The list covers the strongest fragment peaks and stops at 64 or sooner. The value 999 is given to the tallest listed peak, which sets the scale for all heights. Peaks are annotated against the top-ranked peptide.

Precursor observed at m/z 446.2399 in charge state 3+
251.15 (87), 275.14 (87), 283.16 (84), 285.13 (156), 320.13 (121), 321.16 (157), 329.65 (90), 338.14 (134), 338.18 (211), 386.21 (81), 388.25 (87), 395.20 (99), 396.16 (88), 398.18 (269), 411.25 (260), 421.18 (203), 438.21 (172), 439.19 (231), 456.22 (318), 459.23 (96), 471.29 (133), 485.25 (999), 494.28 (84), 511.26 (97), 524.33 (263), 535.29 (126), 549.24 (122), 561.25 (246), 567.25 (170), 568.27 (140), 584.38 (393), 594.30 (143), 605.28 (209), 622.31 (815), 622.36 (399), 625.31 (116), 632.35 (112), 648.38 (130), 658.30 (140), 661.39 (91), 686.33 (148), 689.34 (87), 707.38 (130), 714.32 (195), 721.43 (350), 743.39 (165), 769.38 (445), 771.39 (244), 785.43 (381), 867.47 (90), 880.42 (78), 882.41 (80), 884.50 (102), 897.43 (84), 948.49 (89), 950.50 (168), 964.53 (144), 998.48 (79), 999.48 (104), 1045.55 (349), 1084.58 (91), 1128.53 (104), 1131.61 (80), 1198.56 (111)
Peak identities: 388.25 -> y3 +LQK, 535.29 -> y4 +M(+15.99), 648.38 -> y5 +L, 785.43 -> y6 +H, 948.49 -> y7 +Y, 1045.55 -> y8 +P, 689.34 -> b5, 471.29 -> y4-CH4SO, 584.38 -> y5-CH4SO, 721.43 -> y6-CH4SO, 884.50 -> y7-CH4SO, 275.14 -> b2-NH3
Candidate: KYPYHLM(+15.99)LQK - 90%
PTMs: oxidation on M7
Chemical formula: C63H97N15O15S
Error: -2.3 ppm
Matched intensity: 20%
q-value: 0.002
Source protein: E3 ubiquitin-protein ligase HUWE1 (Huwe1, Q7TMY8)
Protein positions: 1147-1156
Taxon: Mus musculus

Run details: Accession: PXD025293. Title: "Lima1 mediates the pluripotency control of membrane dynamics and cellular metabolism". Material from Mus musculus was analysed. Sample details: treatment: proximity-dependent biotinylation of Lima1 interactors; extract: anti-biotin antibody enrichment of biotinylated peptides. The digesting enzyme was trypsin. The mass spectrometer was timsTOF Pro. Fragment peaks have been charge-reduced to 1+ wherever their charge could be determined.